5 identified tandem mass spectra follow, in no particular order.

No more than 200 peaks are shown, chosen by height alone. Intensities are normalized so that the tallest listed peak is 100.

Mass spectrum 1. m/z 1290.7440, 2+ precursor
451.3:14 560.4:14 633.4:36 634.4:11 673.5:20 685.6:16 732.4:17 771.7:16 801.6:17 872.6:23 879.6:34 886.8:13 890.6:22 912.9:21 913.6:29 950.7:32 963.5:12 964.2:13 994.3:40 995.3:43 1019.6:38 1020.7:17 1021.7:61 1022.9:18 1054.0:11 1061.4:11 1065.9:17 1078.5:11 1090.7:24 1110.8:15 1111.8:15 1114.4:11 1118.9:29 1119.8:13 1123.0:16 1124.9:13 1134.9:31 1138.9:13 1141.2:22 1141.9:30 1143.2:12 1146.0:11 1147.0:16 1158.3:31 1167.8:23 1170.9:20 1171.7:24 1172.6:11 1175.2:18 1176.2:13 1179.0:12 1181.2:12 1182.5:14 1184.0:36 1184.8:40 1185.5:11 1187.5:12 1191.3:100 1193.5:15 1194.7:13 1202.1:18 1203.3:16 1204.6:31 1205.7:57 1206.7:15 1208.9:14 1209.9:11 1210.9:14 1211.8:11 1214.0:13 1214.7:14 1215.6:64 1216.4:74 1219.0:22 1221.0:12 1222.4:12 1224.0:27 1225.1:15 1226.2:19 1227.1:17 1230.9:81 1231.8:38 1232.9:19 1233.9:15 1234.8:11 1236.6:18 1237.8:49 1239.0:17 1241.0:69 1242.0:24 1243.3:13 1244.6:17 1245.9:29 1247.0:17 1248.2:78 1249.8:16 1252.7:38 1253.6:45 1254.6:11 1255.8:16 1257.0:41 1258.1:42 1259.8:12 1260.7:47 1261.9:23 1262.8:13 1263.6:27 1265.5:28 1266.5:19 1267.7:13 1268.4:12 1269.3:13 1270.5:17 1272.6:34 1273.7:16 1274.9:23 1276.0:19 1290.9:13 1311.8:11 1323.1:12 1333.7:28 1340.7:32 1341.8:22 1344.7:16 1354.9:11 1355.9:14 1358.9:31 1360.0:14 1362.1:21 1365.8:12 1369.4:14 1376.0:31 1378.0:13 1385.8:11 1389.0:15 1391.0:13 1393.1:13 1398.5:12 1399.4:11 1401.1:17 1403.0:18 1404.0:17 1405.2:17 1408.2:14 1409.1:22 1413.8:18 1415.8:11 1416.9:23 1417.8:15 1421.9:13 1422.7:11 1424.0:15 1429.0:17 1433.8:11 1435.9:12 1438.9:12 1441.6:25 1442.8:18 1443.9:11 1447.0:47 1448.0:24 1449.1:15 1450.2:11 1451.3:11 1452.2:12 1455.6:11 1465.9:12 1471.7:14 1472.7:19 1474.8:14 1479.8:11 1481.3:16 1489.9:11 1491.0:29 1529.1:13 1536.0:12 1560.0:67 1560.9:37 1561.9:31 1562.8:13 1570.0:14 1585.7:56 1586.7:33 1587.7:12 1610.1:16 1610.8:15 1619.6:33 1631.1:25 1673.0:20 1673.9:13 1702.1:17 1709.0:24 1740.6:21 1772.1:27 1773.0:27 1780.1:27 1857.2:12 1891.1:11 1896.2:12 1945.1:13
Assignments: 451.3 = y(1) +K(tmtpro) | 685.6 = y(3) +YA | 879.6 = y(5) +GH | 950.7 = y(6) +A | 1021.7 = y(7) +A | 1134.9 = y(8) +I | 1376.0 = y(10) +QL | 1491.0 = y(11) +D | 1561.9 = y(12) +A | 1709.0 = y(13) +F | 1780.1 = y(14) +A | 560.4 = b(3) +(tmtpro)-IAA | 673.5 = b(4) +L | 801.6 = b(5) +Q | 872.6 = b(6) +A | 1019.6 = b(7) +F | 1090.7 = b(8) +A | 1205.7 = b(9) +D | 1447.0 = b(11) +QL | 1560.0 = b(12) +I | 1631.1 = b(13) +A | 1702.1 = b(14) +A | 1896.2 = b(16) +GH | 1891.1 = y(15)-NH3 | 1020.7 = b(7)+i | 1022.9 = y(7)+i | 1206.7 = b(9)+i | 1448.0 = b(11)+i | 1560.9 = b(12)+i | 1562.8 = y(12)+i
Peptide: (tmtpro)-IAALQAFADQLIAAGHYAK(tmtpro) 0.99
Intensity explained: 19% | Bonds covered: 13 of 18 | From protein: Spectrin alpha chain, non-erythrocytic 1 (SPTAN1, Q13813) | Organism: Homo sapiens | Neutral mass: 2579.473 Da | Stretches of unproven order: I1-A3, Q10-L11, G15-H16, Y17-A18

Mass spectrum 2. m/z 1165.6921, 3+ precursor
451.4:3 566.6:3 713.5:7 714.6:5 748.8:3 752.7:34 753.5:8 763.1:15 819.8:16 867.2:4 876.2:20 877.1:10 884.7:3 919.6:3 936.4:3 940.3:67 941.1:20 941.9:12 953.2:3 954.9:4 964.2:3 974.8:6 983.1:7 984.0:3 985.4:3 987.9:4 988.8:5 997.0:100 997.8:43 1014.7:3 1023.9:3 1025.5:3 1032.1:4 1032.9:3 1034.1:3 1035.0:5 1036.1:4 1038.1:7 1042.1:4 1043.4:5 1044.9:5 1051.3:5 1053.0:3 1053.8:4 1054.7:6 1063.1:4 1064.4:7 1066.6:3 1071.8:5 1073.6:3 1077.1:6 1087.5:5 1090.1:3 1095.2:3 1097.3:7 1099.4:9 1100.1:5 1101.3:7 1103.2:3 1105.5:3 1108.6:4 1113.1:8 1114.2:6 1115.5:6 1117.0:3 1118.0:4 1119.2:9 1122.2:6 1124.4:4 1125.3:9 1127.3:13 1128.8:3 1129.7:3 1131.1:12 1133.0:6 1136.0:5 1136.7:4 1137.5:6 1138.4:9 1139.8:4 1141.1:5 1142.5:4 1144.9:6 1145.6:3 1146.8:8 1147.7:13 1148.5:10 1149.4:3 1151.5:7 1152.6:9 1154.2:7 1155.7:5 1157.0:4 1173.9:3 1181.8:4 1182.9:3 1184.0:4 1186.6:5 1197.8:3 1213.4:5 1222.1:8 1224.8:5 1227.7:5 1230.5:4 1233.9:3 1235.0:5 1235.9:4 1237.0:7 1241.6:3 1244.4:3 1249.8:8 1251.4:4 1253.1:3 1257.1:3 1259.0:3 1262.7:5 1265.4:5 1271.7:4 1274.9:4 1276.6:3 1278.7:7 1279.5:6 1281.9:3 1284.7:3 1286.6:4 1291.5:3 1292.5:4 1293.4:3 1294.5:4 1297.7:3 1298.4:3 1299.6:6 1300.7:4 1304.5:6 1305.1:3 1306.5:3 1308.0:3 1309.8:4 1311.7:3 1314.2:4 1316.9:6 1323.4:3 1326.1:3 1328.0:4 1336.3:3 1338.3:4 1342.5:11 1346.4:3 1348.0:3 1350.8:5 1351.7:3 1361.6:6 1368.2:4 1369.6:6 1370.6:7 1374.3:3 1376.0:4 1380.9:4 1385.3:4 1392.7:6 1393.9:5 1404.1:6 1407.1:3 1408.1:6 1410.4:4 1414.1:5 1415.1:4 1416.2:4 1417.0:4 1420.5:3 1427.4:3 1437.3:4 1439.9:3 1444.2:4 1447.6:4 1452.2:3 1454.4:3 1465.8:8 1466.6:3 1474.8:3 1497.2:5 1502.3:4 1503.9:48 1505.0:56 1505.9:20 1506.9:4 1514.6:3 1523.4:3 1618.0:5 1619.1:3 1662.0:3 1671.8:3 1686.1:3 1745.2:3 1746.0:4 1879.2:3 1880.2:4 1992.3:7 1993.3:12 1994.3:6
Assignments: 451.4 = y(1) +K(tmtpro) | 1181.8 = y(8) | 1309.8 = y(9) +Q | 1503.9 = y(11) +PP | 752.7 = y(11)²⁺ | 1099.4 = y(17)²⁺ | 763.1 = b(8)²⁺ | 819.8 = b(9)²⁺ +I | 876.2 = b(10)²⁺ +L | 1879.2 = b(11) +Q | 997.0 = b(12)²⁺ +L | 1222.1 = b(16)²⁺ | 1342.5 = b(19)²⁺ +LGA | 940.3 = b(11)²⁺ or y(6) | 1182.9 = y(8)+i | 1505.0 = y(11)+i | 1880.2 = b(11)+i
Peptide: (tmtpro)-TK(tmtpro)PQSFQVILQLPPQQLGAVFDK(tmtpro) 0.98
Intensity explained: 30% | Bonds covered: 11 of 22 | From protein: Symplekin (SYMPK, Q92797) | Organism: Homo sapiens | Neutral mass: 3494.054 Da | Stretches of unproven order: T1-F6, Q7-V8, L17-A19, V20-D22

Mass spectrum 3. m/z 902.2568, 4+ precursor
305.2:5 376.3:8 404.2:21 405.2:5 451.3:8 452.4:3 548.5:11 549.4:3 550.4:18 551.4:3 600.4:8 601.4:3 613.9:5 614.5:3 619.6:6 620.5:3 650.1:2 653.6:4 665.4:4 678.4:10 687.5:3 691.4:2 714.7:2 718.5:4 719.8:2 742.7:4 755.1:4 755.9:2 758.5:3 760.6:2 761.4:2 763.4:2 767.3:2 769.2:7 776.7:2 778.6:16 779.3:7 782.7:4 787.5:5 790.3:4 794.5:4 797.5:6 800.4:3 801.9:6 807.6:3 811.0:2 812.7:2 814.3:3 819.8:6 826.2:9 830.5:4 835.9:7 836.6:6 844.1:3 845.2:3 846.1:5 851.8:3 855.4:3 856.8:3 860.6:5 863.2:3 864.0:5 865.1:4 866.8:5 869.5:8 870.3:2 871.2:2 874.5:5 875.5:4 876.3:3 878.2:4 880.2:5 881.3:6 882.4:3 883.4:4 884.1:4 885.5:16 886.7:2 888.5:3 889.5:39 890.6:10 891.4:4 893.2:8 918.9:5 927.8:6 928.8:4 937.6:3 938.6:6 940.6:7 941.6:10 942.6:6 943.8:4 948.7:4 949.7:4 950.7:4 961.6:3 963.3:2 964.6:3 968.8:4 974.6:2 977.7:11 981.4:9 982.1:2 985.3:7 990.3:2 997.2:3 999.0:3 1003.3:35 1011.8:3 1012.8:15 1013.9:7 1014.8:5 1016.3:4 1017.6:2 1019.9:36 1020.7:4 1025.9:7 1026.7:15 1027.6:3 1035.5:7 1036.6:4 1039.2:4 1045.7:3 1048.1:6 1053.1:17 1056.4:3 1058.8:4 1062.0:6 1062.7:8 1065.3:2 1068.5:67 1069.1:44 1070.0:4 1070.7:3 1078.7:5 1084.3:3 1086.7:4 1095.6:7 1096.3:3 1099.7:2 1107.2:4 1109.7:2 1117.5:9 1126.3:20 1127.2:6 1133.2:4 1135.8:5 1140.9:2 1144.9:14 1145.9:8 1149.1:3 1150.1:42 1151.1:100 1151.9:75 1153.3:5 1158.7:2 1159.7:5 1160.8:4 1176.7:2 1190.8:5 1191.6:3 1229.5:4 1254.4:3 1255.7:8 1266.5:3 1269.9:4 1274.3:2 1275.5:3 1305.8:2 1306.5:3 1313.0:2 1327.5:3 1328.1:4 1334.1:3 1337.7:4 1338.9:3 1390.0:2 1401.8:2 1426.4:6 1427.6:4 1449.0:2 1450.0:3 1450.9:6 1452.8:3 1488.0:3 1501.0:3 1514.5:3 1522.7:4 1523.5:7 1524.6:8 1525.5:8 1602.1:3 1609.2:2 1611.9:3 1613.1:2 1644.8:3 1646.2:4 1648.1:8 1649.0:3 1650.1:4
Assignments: 451.3 = y(1) +K(tmtpro) | 550.4 = y(2) +V | 665.4 = y(3) +D | 794.5 = y(4) +E | 778.6 = y(8)²⁺ | 885.5 = y(10)²⁺ +VD | 889.5 = y(15)³⁺ | 1003.3 = y(18)³⁺ +PED | 1068.5 = y(20)³⁺ +PV | 404.2 = b(1) +(tmtpro)-V | 600.4 = b(3) +PV | 826.2 = b(5) +PE | 941.6 = b(6) +D | 1126.3 = b(15)²⁺ | 981.4 = b(18)³⁺ +EK(tmtpro)E | 1019.9 = b(19)³⁺ +D | 376.3 = a(1) | 678.4 = y(6)²⁺ or b(7)-H2O²⁺ | 405.2 = b(1)+i | 452.4 = y(1)+i | 551.4 = y(2)+i | 601.4 = b(3)+i | 942.6 = b(6)+i
Peptide: (tmtpro)-VPVPEDK(tmtpro)YTAQVDAEEK(tmtpro)EDVK(tmtpro) 0.99
Intensity explained: 26% | Bonds covered: 11 of 20 | From protein: ATP synthase peripheral stalk subunit d, mitochondrial (ATP5PD, O75947) | Organism: Homo sapiens | Neutral mass: 3604.998 Da | Stretches of unproven order: P2-V3, P4-E5, K7-Q11, V12-D13, A14-E15, E16-K17

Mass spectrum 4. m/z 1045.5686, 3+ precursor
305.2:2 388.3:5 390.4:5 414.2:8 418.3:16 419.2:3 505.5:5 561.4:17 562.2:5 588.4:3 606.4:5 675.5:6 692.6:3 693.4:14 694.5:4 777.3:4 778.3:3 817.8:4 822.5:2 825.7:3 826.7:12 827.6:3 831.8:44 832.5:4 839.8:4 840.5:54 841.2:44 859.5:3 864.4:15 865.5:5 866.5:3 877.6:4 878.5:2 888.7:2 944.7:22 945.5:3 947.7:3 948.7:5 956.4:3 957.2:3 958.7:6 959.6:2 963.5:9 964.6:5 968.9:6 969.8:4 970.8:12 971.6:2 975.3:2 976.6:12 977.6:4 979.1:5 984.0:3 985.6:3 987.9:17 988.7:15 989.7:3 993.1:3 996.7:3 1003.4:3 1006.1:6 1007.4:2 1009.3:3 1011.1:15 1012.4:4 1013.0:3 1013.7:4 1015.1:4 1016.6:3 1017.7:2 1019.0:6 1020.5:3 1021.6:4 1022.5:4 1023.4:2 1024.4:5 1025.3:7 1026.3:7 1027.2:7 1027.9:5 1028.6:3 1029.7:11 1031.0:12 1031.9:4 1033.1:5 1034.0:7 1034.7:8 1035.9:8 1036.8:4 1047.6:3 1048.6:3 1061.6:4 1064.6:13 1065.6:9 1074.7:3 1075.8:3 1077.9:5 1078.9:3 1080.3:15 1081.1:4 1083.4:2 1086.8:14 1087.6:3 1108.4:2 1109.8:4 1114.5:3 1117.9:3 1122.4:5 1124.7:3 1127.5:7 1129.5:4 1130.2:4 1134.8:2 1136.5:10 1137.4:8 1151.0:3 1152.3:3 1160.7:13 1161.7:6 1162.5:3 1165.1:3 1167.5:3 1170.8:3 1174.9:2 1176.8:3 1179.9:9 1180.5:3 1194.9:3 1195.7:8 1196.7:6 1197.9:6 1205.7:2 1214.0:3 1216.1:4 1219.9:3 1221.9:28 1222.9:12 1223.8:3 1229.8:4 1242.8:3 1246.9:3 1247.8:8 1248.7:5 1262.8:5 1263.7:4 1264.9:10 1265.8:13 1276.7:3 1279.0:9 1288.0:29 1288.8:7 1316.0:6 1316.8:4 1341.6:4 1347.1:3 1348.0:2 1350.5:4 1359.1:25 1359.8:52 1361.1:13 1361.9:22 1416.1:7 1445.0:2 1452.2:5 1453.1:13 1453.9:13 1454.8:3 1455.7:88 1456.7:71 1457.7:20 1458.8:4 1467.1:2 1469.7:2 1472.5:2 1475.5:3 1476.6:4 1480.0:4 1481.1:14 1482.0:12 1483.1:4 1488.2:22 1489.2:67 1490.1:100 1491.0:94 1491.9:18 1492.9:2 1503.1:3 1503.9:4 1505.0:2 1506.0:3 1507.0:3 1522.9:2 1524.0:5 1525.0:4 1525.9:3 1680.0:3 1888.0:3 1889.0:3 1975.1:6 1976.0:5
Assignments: 414.2 = y(4) | 561.4 = y(5) +F | 864.4 = y(8) +SSE | 963.5 = y(9) +V | 1064.6 = y(10) +T | 1195.7 = y(11) +M | 1455.7 = y(13) +PY | 1888.0 = y(14) +K(tmtpro) | 944.7 = y(14)²⁺ | 1975.1 = y(15) +S | 987.9 = y(15)²⁺ | 1080.3 = y(17)²⁺ +AL | 1221.9 = y(20)²⁺ +PSV | 1359.1 = y(23)²⁺ +STS | 418.3 = b(1) +(tmtpro)-I | 606.4 = b(3) +ST | 693.4 = b(4) +S | 877.6 = b(6) +PS | 976.6 = b(7) +V | 1047.6 = b(8) +A | 1160.7 = b(9) +L | 1247.8 = b(10) +S | 1680.0 = b(11) +K(tmtpro) | 840.5 = b(11)²⁺ | 970.8 = b(13)²⁺ +PY | 1086.8 = b(15)²⁺ +MT | 1136.5 = b(16)²⁺ +V | 1179.9 = b(17)²⁺ +S | 1288.0 = b(19)²⁺ +SE | 1481.1 = b(23)²⁺ | 945.5 = y(9)-H2O | 588.4 = b(3)-H2O | 859.5 = b(6)-H2O | 1029.7 = b(8)-H2O | 1229.8 = b(10)-H2O | 831.8 = b(11)-H2O²⁺ | 1279.0 = b(19)-H2O²⁺ | 390.4 = a(1) | 419.2 = b(1)+i | 562.2 = y(5)+i | 694.5 = b(4)+i | 865.5 = y(8)+i | 878.5 = b(6)+i | 964.6 = y(9)+i | 977.6 = b(7)+i | 1065.6 = y(10)+i | 1161.7 = b(9)+i | 1196.7 = y(11)+i | 1248.7 = b(10)+i | 1456.7 = y(13)+i | 1889.0 = y(14)+i | 1976.0 = y(15)+i
Peptide: (tmtpro)-ISTSPSVALSK(tmtpro)PYMTVSSEFPAAR 0.99
Intensity explained: 40% | Bonds covered: 17 of 23 | From protein: BCL-6 corepressor (BCOR, Q6W2J9) | Organism: Homo sapiens | Neutral mass: 3133.684 Da | Stretches of unproven order: S2-T3, P5-S6, P12-Y13, S18-E19, P21-A23

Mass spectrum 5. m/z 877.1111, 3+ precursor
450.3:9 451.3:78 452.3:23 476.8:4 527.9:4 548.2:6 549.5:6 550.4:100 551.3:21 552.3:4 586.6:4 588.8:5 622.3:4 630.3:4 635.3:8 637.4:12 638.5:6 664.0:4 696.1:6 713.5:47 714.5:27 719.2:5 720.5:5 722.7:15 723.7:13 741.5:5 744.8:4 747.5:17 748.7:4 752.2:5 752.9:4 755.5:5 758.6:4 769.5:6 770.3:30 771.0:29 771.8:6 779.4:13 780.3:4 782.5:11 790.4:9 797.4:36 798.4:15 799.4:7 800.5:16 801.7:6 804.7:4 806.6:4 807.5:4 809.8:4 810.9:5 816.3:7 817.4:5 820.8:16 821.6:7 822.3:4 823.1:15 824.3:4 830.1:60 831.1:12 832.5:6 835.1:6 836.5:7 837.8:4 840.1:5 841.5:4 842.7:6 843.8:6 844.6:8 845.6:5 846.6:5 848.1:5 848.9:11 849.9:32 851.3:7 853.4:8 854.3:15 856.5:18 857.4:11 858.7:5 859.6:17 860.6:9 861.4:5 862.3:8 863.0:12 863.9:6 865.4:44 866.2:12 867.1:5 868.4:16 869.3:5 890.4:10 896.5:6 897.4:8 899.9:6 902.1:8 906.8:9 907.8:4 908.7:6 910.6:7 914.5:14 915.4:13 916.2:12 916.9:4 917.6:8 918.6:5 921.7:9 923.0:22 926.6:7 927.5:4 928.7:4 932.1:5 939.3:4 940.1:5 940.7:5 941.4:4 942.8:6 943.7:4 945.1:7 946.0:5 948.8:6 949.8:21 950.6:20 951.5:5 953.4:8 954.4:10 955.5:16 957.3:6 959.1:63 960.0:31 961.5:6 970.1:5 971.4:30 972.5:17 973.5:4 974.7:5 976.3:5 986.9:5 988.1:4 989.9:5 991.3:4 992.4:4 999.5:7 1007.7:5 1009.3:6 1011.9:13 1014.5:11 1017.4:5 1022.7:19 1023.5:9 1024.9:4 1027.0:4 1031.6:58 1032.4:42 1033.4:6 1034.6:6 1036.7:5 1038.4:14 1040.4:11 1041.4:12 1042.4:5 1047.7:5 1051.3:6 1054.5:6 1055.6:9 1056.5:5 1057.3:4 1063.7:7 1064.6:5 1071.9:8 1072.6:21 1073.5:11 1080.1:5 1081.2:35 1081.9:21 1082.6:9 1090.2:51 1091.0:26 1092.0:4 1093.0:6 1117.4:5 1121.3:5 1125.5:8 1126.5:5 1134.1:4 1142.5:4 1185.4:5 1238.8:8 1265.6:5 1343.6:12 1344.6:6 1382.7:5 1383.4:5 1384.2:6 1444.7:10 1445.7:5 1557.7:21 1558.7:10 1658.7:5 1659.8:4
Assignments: 451.3 = y(1) +K(tmtpro) | 550.4 = y(2) +V | 713.5 = y(3) +Y | 800.5 = y(4) +S | 914.5 = y(5) +N | 971.4 = y(6) +G | 1072.6 = y(7) +T | 868.4 = y(14)²⁺ | 637.4 = b(3) +(tmtpro)-FGQ | 797.4 = b(4) +C(cam) | 1038.4 = b(7) +PGS | 1125.5 = b(8) +S | 1343.6 = b(10) +SM | 1444.7 = b(11) +T | 722.7 = b(11)²⁺ | 1557.7 = b(12) +L | 1658.7 = b(13) +T | 830.1 = b(13)²⁺ | 959.1 = b(16)²⁺ +GNS | 1040.4 = b(17)²⁺ +Y | 1090.2 = b(18)²⁺ +V | 782.5 = y(4)-H2O | 897.4 = y(5)-NH3 | 954.4 = y(6)-NH3 | 1055.6 = y(7)-NH3 | 770.3 = b(12)-H2O²⁺ | 1031.6 = b(17)-H2O²⁺ | 1081.2 = b(18)-H2O²⁺ | 779.4 = b(12)²⁺ or b(4)-H2O | 551.3 = y(2)+i | 638.5 = b(3)+i | 714.5 = y(3)+i | 798.4 = b(4)+i | 801.7 = y(4)+i | 972.5 = y(6)+i | 1056.5 = y(7)-NH3+i | 1073.5 = y(7)+i | 1126.5 = b(8)+i | 1344.6 = b(10)+i | 1445.7 = b(11)+i | 1558.7 = b(12)+i | 1659.8 = b(13)+i
Peptide: (tmtpro)-FGQC(cam)PGSSSMTLTGNSYVK(tmtpro) 0.99
Intensity explained: 42% | Bonds covered: 14 of 18 | From protein: Protocadherin Fat 1 (FAT1, Q14517) | Organism: Homo sapiens | Neutral mass: 2628.311 Da | Stretches of unproven order: F1-Q3, G6-S7, S9-M10

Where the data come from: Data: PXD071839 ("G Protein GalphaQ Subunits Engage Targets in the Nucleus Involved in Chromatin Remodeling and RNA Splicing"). The sample derives from Homo sapiens. Conditions of this sample: strain: HEK293A; material: cells; extract: streptavidin pulldown of biotinylated proteins; multiplexed conditions: Galphaq(Q209L)-TurboID, Galphaq(wild type)-TurboID, TurboID-CaaX control. Proteins were digested with trypsin. The measurements used Orbitrap Fusion as the mass spectrometer and CID for fragmentation. Fragments were measured at unit resolution, so match them within 0.5 m/z.